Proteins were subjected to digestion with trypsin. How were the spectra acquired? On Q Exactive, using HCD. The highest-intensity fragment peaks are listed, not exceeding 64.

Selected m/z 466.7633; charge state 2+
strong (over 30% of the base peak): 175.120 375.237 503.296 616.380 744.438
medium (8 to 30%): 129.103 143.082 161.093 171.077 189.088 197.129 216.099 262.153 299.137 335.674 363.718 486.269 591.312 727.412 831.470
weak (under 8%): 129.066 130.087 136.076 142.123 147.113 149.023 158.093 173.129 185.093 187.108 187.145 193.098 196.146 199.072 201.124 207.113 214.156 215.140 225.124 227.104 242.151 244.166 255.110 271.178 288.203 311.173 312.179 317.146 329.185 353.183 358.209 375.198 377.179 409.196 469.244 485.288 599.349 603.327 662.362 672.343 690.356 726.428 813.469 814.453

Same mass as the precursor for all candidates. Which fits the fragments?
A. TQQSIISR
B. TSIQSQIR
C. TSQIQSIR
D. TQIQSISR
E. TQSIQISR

TSQIQSIR, candidate C.

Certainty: 99%
Assigned peaks: y1-NH3+ = 158.093; a2+ = 161.093; b2-H2O+ = 171.077; internal-SI-CO = 173.129; y1+ = 175.120; b2+ = 189.088; internal-SI = 201.124; internal-QI-CO = 214.156; internal-SQ = 216.099; internal-QI = 242.151; y2-NH3+ = 271.178; y2+ = 288.203; b3-H2O+ = 299.137; internal-SQI-H2O = 311.173; b3+ = 317.146; internal-SQI = 329.185; y3-NH3+ = 358.209; y6-H2O++ = 363.718; y3+ = 375.237; y4-H2O+ = 485.288; y4-NH3+ = 486.269; y4+ = 503.296; y5-NH3+ = 599.349; y5+ = 616.380; y6-H2O+ = 726.428; y6-NH3+ = 727.412; y6+ = 744.438; y7+ = 831.470